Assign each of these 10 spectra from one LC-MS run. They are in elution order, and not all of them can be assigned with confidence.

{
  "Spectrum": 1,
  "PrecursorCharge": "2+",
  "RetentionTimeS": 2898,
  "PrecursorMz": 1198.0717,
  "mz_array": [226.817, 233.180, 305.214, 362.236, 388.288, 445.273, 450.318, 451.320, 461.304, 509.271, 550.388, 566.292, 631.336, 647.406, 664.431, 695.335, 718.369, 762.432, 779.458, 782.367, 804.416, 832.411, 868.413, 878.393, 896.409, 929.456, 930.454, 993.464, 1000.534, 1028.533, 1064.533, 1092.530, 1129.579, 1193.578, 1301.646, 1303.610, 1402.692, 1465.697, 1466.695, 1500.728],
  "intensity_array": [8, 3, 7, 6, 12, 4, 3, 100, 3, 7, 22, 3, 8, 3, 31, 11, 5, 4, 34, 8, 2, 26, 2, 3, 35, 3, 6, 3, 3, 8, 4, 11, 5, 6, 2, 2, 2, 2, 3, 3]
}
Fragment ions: 451.320 is y1; 896.409 is b6; 779.458 is y4; 664.431 is y3; 832.411 is b6-CH4SO; 550.388 is y2; 1092.530 is b8; 695.335 is b4; 1028.533 is b8-CH4SO; 782.367 is b5; 631.336 is b4-CH4SO; 305.214 is whole tag; 509.271 is b2; 362.236 is b1; 1193.578 is b9; 930.454 is y5; 1129.579 is b9-CH4SO; 718.369 is b5-CH4SO; 1064.533 is a8; 445.273 is b2-CH4SO; 762.432 is y4-NH3; 993.464 is b7; 878.393 is b6-H2O; 1466.695 is b12 iso1; 566.292 is b3; 647.406 is y3-NH3; 1465.697 is b12; 868.413 is a6; 1303.610 is y9; 1402.692 is y10
Proposed peptide: [+304.2071]-GM[+15.9949]GESNPVTGNTC[+47.9847]DNVK[+304.2071] (fairly high, 90%)
Molecular formula: C83[13C]14H161N23[15N]4O38S2 | Precursor mass error: +0.0 ppm | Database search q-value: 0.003

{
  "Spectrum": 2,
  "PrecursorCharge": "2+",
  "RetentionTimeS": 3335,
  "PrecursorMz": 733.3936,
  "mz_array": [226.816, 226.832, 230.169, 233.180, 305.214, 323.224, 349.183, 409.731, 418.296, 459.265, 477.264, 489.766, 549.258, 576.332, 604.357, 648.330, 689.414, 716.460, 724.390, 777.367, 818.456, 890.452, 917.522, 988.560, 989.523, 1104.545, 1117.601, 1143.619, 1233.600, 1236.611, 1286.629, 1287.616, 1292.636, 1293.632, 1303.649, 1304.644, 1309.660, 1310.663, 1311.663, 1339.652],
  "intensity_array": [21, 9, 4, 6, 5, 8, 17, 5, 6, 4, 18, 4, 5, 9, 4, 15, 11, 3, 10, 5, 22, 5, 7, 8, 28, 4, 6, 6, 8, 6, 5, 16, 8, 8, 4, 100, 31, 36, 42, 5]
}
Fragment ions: 989.523 is y9; 818.456 is b5; 477.264 is b2; 349.183 is y3; 648.330 is y6; 689.414 is b4; 724.390 is precursor-H2O^2; 576.332 is b3; 988.560 is b7; 917.522 is b6; 1117.601 is b8; 890.452 is y8; 549.258 is y5; 305.214 is whole tag; 777.367 is y7; 1104.545 is y10
Proposed peptide: [+304.2071]-GDVIQ[+0.9840]VAESSR (high, 99%)
Molecular formula: C55[13C]7H105N15[15N]2O23 | Precursor mass error: -1.2 ppm | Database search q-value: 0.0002 | Protein: Small ribosomal subunit protein uS4A (rpsD1, Q6MJ35) | Protein's organism: Bdellovibrio bacteriovorus

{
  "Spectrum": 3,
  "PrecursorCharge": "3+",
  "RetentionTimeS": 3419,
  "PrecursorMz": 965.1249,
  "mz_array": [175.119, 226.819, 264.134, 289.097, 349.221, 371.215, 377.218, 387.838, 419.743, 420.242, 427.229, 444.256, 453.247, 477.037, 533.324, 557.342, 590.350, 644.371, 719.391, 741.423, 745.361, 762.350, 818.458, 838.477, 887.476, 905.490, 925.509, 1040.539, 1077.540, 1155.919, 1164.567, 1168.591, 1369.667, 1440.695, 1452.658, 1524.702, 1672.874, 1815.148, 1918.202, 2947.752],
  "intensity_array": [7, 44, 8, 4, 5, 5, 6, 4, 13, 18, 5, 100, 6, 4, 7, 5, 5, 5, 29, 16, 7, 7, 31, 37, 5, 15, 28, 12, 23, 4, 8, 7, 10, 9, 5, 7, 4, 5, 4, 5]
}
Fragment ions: 444.256 is y4; 838.477 is y8; 818.458 is b5; 719.391 is b4; 925.509 is y9; 1077.540 is b8; 420.242 is b1; 741.423 is y7; 905.490 is b6; 419.743 is y8^2; 1040.539 is y10; 1369.667 is y13; 1440.695 is y14; 1164.567 is b9; 1168.591 is y11; 533.324 is b2; 175.119 is y1; 590.350 is b3; 887.476 is b6-H2O; 371.215 is y7^2; 1452.658 is b11; 644.371 is y6; 427.229 is y4-NH3; 557.342 is y5; 289.097 is internal-C[+57.0215]Q
Proposed peptide: [+304.2071]-DLGEVSGDSC[+57.0215]QASNQDSPPSIPTAR via the M+1 peak (high, 99%)
Molecular formula: C111[13C]7H191N33[15N]2O47S | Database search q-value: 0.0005

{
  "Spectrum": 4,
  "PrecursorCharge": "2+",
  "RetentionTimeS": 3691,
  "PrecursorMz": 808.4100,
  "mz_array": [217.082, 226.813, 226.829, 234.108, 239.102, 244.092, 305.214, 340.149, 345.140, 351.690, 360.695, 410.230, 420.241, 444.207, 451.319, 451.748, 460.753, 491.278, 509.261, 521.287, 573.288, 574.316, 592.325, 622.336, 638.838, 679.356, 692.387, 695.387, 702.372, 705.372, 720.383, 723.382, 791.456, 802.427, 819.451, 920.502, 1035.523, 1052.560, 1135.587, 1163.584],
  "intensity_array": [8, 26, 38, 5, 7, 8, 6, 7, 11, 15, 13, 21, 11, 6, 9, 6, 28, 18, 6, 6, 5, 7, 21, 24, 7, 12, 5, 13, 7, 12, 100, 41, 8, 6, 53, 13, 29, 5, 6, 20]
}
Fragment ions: 720.383 is b4; 819.451 is b5; 1035.523 is b7; 592.325 is b3; 1163.584 is b8; 491.278 is b2; 920.502 is b6; 345.140 is internal-TDQ; 791.456 is a5; 217.082 is internal-TD; 244.092 is internal-DQ; 702.372 is b4-H2O; 340.149 is y3; 574.316 is b3-H2O; 239.102 is y2; 802.427 is b5-NH3; 305.214 is whole tag; 444.207 is internal-QVTD; 1135.587 is a8; 692.387 is a4
Proposed peptide: [+304.2071]-GETQVTDQLTGY (high, 99%)
Molecular formula: C63[13C]7H111N15[15N]2O26 | Precursor mass error: -0.4 ppm | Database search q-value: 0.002

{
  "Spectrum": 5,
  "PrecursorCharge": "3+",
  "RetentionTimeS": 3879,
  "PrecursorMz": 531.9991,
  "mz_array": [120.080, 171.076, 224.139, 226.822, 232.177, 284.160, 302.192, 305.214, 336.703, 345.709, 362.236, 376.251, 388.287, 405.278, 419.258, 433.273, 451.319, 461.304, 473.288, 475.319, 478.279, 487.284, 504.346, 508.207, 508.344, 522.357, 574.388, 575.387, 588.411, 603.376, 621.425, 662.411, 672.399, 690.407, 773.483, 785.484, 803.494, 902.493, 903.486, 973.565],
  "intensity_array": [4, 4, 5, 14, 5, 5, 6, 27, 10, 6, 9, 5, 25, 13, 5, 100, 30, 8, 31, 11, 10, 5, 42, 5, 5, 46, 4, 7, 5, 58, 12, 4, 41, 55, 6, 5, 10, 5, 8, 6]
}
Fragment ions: no ion series assigned
Proposed peptide: no reliable match

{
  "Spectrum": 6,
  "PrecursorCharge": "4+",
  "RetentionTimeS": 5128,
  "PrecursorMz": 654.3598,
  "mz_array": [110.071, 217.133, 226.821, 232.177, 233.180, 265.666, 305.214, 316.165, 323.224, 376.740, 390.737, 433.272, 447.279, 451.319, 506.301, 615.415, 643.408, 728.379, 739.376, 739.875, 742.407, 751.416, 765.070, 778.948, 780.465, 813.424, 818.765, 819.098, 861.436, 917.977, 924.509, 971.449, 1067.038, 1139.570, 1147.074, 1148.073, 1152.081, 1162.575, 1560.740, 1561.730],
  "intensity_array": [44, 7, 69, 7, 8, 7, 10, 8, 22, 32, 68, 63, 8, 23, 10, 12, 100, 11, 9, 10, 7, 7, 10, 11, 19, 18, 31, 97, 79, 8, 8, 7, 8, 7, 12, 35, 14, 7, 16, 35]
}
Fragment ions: 643.408 is b3; 861.436 is y12^2; 390.737 is b4^2; 433.272 is b1; 110.071 is imm. H; 451.319 is y1; 780.465 is b4; 615.415 is a3; 305.214 is whole tag; 739.875 is y10^2 iso1; 739.376 is y10^2; 447.279 is b5^2; 316.165 is internal-PFA; 917.977 is y13^2
Proposed peptide: [+304.2071]-QPLHIPFAIELYDNEGK[+304.2071] + a sodium ion in place of a proton (+21.982 Da) (site open) (low, 40%)

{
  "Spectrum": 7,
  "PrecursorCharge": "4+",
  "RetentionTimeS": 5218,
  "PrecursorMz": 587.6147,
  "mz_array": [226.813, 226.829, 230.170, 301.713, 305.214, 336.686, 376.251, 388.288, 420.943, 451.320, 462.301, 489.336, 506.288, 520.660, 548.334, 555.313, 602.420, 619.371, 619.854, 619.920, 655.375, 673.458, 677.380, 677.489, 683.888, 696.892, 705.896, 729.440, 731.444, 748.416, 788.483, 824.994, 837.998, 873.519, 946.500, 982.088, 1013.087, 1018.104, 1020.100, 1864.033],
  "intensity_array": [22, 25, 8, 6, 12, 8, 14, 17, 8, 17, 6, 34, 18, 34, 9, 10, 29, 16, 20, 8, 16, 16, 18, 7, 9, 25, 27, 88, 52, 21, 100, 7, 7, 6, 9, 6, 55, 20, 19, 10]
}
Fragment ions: 788.483 is b5; 520.660 is y8^3; 489.336 is b2; 602.420 is b3; 451.320 is y1; 673.458 is b4; 376.251 is b1; 305.214 is whole tag; 619.920 is y5^2; 677.489 is y3; 837.998 is y9^2; 873.519 is y10^2
Proposed peptide: [+304.2071]-ALLADIADK[+304.2071]ELLK[+304.2071] plus a sodium ion in place of a proton (+21.982 Da), site not determined (fairly high, 90%)
Protein: Polyribonucleotide nucleotidyltransferase (pnp, Q6MMS2) | Protein's organism: Bdellovibrio bacteriovorus

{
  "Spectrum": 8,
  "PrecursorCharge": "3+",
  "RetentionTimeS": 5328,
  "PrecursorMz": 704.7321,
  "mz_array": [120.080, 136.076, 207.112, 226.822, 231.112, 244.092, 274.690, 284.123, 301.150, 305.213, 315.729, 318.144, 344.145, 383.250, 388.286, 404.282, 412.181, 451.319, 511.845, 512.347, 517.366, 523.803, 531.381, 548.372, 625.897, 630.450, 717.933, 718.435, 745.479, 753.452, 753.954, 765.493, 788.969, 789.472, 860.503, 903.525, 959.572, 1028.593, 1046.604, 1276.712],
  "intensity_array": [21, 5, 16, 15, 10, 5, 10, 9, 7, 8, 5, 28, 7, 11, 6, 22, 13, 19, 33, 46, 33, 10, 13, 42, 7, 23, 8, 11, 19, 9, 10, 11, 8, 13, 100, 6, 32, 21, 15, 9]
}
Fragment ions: 860.503 is b5; 548.372 is y2; 745.479 is b4; 451.319 is y1; 274.690 is y2^2; 284.123 is internal-ADP; 305.213 is whole tag; 244.092 is internal-GAD
Proposed peptide: [+304.2071]-LDLVDAM[+15.9949]IQGADPK[+304.2071] via the M+2 peak (low, 40%)

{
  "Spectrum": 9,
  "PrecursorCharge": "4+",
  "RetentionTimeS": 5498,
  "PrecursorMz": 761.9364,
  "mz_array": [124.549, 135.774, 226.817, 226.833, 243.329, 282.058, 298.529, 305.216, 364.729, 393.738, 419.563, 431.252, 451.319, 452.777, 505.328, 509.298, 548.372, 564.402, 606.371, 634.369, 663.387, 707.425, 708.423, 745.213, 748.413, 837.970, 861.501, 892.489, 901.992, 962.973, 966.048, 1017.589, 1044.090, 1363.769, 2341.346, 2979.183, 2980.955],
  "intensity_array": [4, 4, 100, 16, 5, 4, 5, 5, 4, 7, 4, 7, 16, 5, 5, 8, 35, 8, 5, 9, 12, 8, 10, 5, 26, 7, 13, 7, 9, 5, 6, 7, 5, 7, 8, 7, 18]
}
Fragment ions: 548.372 is y2; 748.413 is b4; 451.319 is y1; 861.501 is b5; 634.369 is b3; 1017.589 is b7; 505.328 is b2; 606.371 is a3; 305.216 is whole tag
Proposed peptide: [+304.2071]-TVENIVGLIEGTK[+304.2071]EWTDPK[+304.2071] via the M+3 peak (fairly high, 90%)
Molecular formula: C119[13C]21H228N26[15N]6O41 | Protein: Peptidyl-prolyl cis-trans isomerase (ppiA, Q6MRB4) | Protein's organism: Bdellovibrio bacteriovorus

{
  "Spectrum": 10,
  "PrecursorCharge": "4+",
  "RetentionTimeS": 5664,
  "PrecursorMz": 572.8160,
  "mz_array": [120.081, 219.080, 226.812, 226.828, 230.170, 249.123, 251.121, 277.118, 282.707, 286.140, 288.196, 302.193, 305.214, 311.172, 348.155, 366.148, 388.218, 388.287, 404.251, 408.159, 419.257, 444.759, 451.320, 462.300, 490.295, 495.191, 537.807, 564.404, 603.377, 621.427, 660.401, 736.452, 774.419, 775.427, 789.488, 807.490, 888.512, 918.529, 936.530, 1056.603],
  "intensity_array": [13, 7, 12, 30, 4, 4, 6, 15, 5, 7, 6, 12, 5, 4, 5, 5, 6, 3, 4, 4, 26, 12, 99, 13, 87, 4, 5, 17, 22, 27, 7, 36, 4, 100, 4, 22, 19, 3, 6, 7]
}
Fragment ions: 775.427 is b5; 451.320 is y1; 490.295 is b2; 736.452 is y4; 621.427 is y3; 419.257 is b1; 807.490 is y5; 603.377 is b3; 888.512 is b6; 564.404 is y2; 277.118 is internal-FE; 120.081 is imm. F; 462.300 is a2; 286.140 is internal-IGD; 660.401 is b4; 1056.603 is b8-H2O; 219.080 is internal-SM; 936.530 is y6; 282.707 is y2^2; 348.155 is internal-FEA; 366.148 is internal-SMF; 305.214 is whole tag; 249.123 is internal-FE-CO; 408.159 is internal-MFE; 495.191 is internal-SMFE; 404.251 is y5^2; 918.529 is y6-H2O
Proposed peptide: [+304.2071]-NAIGDIVSMFEAN[+0.9840]GLK[+304.2071] (high, 99%)
Molecular formula: C89[13C]14H168N20[15N]4O31S | Precursor mass error: -1.3 ppm | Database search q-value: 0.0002 | Protein: Nucleoside diphosphate kinase (ndk, Q6MGU4) | Protein's organism: Bdellovibrio bacteriovorus

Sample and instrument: The digesting enzyme was trypsin. Spectrometer: Orbitrap Fusion Lumos.